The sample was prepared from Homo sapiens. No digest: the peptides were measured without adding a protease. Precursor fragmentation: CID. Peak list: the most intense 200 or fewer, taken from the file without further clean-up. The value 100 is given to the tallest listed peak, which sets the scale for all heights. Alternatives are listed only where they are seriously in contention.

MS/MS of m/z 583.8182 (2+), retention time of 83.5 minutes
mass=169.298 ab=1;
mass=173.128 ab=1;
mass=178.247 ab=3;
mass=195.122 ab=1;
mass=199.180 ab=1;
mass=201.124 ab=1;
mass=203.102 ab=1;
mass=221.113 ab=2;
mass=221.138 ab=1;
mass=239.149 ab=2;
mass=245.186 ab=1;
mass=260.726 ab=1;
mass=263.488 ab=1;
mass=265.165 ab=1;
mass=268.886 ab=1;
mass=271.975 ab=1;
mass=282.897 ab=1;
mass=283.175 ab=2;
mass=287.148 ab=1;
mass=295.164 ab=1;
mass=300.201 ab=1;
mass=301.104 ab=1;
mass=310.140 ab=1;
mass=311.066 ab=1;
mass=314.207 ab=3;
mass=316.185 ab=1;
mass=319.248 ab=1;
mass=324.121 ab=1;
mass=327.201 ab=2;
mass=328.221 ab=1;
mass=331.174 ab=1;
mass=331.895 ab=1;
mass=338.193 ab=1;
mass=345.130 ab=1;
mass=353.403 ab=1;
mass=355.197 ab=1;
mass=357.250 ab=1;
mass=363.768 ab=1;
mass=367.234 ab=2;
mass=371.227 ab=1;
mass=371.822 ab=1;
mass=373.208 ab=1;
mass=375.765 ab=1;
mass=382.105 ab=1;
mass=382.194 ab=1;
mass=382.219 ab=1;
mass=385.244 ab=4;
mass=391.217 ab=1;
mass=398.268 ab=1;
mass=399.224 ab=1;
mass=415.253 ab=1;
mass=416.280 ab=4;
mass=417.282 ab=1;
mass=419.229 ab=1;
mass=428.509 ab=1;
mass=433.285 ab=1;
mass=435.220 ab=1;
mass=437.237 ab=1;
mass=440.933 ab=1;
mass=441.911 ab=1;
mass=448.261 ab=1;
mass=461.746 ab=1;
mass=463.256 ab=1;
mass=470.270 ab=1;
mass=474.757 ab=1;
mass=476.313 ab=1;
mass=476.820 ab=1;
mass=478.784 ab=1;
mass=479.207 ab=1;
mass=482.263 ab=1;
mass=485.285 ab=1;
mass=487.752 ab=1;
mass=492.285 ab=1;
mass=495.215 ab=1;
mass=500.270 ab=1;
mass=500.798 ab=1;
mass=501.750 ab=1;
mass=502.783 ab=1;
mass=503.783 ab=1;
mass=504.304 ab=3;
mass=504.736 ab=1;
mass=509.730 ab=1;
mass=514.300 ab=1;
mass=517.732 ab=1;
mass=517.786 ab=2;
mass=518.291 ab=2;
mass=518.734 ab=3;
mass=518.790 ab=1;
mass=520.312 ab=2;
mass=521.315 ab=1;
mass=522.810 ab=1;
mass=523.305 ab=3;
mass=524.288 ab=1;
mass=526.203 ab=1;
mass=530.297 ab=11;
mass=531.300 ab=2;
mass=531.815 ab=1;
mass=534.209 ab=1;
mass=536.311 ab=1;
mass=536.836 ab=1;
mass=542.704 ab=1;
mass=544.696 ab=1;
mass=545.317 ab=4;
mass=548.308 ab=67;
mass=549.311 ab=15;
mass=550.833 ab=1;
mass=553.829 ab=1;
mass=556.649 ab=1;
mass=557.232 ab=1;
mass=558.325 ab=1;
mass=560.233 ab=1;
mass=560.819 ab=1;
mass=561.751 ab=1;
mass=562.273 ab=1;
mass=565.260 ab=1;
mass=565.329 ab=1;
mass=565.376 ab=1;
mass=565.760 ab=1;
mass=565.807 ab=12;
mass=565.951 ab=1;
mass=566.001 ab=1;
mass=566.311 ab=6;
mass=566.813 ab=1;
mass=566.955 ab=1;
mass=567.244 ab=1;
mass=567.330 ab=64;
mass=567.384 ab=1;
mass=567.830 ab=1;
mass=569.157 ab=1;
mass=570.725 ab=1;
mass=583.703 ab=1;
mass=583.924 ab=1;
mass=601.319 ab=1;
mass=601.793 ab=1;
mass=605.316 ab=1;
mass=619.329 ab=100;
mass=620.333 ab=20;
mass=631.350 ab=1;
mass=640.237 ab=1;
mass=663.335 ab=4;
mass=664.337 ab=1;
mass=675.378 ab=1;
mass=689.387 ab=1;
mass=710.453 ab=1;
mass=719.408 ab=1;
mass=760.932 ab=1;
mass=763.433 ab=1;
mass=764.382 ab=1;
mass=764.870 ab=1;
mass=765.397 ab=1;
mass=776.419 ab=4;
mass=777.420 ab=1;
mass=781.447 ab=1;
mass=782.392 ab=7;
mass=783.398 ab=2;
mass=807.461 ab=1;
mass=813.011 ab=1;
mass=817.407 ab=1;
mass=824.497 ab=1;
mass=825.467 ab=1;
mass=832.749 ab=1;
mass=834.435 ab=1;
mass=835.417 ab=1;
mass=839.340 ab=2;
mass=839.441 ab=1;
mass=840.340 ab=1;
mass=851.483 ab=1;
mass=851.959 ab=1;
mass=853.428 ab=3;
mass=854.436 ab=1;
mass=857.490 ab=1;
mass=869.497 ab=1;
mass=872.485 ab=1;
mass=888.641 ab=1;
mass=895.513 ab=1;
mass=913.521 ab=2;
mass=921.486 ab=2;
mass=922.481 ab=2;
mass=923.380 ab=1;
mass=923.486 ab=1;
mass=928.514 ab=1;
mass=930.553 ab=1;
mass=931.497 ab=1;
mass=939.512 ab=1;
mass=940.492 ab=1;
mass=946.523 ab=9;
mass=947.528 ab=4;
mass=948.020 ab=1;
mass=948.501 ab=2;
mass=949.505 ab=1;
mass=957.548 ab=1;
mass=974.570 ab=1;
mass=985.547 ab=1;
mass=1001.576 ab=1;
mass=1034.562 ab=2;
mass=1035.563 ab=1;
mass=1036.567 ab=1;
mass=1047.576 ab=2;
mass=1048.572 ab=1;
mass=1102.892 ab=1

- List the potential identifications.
  SLLAYDLGLTT
Posterior probability: 99%
Close rivals: none in contention

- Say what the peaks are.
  {"619.329": "y6+", "548.308": "b5+", "620.333": "y6+ M+1", "549.311": "b5+ M+1", "530.297": "b5-H2O+", "946.523": "b9+", "782.392": "y7+", "385.244": "b4+", "947.528": "b9+ M+1", "663.335": "b6+", "776.419": "b7+", "853.428": "y8+", "504.304": "y5+", "314.207": "b3+", "1047.576": "b10+", "520.312": "a5+", "221.113": "y2+", "367.234": "b4-H2O+", "531.300": "b5-H2O+ M+1", "783.398": "y7+ M+1", "948.501": "y9-H2O+", "373.208": "y4-H2O+", "1048.572": "b10+ M+1", "835.417": "y8-H2O+", "173.128": "a2+", "391.217": "y4+", "601.319": "y6-H2O+", "203.102": "y2-H2O+", "928.514": "b9-H2O+", "201.124": "b2+", "949.505": "y9-H2O+ M+1", "399.224": "internal DLGL", "664.337": "b6+ M+1", "854.436": "y8+ M+1", "521.315": "a5+ M+1", "764.382": "y7-H2O+", "777.420": "b7+ M+1", "357.250": "a4+", "316.185": "y3-H2O+"}

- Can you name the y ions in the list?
  y2, y4, y5, y6, y7 and y8.

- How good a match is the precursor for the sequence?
  The theoretical value, m/z 583.8188, yields a relative error of -1.0 ppm.

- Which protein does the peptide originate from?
  Myeloid cell nuclear differentiation antigen (MNDA, P41218), residues 27 to 37.

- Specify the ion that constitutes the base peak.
  m/z 619.329 corresponds to y6+, i.e. the last 6 residues (DLGLTT), charge 1+.